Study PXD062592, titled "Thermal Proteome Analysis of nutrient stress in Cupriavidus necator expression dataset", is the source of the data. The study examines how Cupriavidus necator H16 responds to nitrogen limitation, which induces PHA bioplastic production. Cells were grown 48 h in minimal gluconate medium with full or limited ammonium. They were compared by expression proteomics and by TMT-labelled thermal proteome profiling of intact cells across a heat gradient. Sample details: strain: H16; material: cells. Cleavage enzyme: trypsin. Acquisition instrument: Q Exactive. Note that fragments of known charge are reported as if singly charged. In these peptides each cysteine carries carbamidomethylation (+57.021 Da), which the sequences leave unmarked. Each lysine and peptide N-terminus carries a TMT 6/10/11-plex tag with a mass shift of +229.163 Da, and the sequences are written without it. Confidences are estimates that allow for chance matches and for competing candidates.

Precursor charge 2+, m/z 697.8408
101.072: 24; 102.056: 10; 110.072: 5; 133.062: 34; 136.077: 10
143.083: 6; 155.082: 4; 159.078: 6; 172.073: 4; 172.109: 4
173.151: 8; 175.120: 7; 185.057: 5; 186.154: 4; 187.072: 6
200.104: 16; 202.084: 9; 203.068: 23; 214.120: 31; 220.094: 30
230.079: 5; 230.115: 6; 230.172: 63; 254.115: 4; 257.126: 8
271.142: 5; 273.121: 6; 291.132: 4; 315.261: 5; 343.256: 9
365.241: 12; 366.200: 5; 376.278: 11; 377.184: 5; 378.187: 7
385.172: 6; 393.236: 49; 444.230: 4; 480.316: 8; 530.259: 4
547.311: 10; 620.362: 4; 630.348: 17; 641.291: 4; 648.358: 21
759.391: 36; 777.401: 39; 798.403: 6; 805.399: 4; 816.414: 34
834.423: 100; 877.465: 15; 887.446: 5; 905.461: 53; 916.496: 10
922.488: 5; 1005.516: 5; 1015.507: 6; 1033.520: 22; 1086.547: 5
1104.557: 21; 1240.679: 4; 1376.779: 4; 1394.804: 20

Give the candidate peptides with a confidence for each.
YPGTEGAQAASN (0.99)

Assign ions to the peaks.
101.072 -> Imm-Q; 102.056 -> Imm-E; 133.062 -> y1+; 136.077 -> Imm-Y; 143.083 -> int. AA; 155.082 -> int. PG; 159.078 -> int. GT; 172.109 -> int. AQ-CO; 187.072 -> int. EG; 200.104 -> int. AQ; 202.084 -> y2-H2O+; 203.068 -> y2-NH3+; 220.094 -> y2+; 230.115 -> int. AAS; 230.172 -> intact tag; 257.126 -> int. GAQ; 271.142 -> int. AQA; 273.121 -> y3-H2O+; 291.132 -> y3+; 365.241 -> a1+; 385.172 -> int. PGTE; 393.236 -> b1+; 547.311 -> b3+; 620.362 -> a4+; 630.348 -> b4-H2O+; 648.358 -> b4+; 759.391 -> b5-H2O+; 777.401 -> b5+; 816.414 -> b6-H2O+; 834.423 -> b6+; 877.465 -> a7+; 887.446 -> b7-H2O+; 905.461 -> b7+; 1015.507 -> b8-H2O+; 1033.520 -> b8+; 1086.547 -> b9-H2O+; 1104.557 -> b9+

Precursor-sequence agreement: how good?
A theoretical m/z of 697.8411 puts the error at -0.4 ppm.

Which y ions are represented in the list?
y1, y2 and y3.